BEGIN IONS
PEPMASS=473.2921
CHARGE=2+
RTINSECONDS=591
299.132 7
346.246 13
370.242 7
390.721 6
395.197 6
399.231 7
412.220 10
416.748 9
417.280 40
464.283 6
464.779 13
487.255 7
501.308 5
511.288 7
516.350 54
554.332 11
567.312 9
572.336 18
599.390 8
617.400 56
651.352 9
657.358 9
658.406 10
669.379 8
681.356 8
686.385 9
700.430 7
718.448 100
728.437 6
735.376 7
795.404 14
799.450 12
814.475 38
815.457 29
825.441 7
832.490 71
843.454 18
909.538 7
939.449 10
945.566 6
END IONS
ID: INTTVAKAK (confidence 0.99)
Mods: none
Formula: C41H76N12O13
Calculated mass: 944.5655 Da
Precursor mass error: +4.4 ppm
Bond coverage: 7 of 8
Residues the ladder does not order: A8-K9
Fragment matches: 346.246 y3, 412.220 b4-18, 416.748 y8^2, 417.280 y4, 464.283 prec-18^2, 464.779 prec-17^2, 511.288 b5-18, 516.350 y5, 599.390 y6-18, 617.400 y6, 700.430 y7-18, 718.448 y7, 728.437 b7, 814.475 y8-18, 815.457 y8-17, 832.490 y8

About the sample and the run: The specimen is from Flavobacterium johnsoniae. Proteins were subjected to digestion with trypsin. The peptides were measured on timsTOF Pro.